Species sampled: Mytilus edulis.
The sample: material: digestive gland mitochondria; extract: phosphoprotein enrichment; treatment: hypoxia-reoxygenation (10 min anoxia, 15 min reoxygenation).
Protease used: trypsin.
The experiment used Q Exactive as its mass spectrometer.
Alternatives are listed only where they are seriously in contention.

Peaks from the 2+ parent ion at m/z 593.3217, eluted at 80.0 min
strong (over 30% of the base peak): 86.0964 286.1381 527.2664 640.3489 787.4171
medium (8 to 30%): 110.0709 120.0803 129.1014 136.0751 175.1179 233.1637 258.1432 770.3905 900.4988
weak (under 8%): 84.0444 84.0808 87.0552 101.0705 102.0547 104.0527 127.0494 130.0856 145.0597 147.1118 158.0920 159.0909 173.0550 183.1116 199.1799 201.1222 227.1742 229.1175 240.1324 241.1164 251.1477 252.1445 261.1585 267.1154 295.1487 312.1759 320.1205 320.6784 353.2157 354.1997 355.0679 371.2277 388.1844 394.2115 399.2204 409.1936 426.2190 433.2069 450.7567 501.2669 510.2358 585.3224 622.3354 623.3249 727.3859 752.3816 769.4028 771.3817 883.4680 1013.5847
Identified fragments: 175.12 [y1] | 312.18 [y2] | 426.22 [y3] | 527.27 [y4] | 640.35 [y5] | 320.68 [y5++] | 787.42 [y6] | 394.21 [y6++] | 900.50 [y7] | 450.76 [y7++] | 1013.58 [y8] | 173.06 [b2] | 286.14 [b3] | 399.22 [b4] | 158.09 [y1-NH3] | 295.15 [y2-NH3] | 409.19 [y3-NH3] | 510.24 [y4-NH3] | 622.34 [y5-H2O] | 623.32 [y5-NH3] | 769.40 [y6-H2O] | 770.39 [y6-NH3] | 883.47 [y7-NH3] | 145.06 [a2] | 258.14 [a3] | 371.23 [a4] | 199.18 [int. LL-CO] | 201.12 [int. DL-CO] | 227.17 [int. LL] | 229.12 [int. DL] | 233.16 [int. LF-CO] | 261.16 [int. LF] | 86.10 [imm. L/I] | 87.06 [imm. N] | 110.07 [imm. H] | 120.08 [imm. F]
Hits:
* GDLLFLTNHR (prob. 0.99)
Calculated monoisotopic mass: 1184.6302 Da; Precursor error: -1.1 ppm; Bonds covered: 8 of 9; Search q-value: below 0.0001; Protein match: Signal peptidase complex catalytic subunit SEC11 (MEDL_33669, A0A8S3SJ12); Measured neutral mass: 1184.629 Da; Residues the ladder does not order: G1-D2